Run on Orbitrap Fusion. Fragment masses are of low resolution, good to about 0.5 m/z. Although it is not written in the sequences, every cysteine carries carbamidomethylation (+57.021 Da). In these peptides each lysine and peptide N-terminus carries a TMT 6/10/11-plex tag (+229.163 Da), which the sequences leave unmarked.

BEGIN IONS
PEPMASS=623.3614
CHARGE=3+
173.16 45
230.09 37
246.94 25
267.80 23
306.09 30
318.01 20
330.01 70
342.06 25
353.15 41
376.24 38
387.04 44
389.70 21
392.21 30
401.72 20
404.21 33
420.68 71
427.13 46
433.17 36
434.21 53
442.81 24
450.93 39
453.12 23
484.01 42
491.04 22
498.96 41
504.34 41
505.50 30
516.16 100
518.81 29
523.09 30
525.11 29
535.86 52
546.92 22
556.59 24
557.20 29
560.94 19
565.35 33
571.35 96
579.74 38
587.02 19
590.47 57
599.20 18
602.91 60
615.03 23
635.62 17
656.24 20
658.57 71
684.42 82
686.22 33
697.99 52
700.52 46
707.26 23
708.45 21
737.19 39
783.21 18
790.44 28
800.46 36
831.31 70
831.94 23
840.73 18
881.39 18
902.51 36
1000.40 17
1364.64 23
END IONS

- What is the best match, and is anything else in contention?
  DIIIFVGT[Phospho]PVQK
ID confidence: very strong
Also possible: nothing close

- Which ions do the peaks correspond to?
  376.24  y1
504.34  y2
700.52  y4
881.39  y5
571.35  b3
684.42  b4
1364.64  b10
535.86  b8-H3PO4^2+
697.99  b11-H3PO4^2+
590.47  precursor-H3PO4^3+

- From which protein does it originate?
  Proliferation marker protein Ki-67 (MKI67, P46013), residues 1308 to 1319.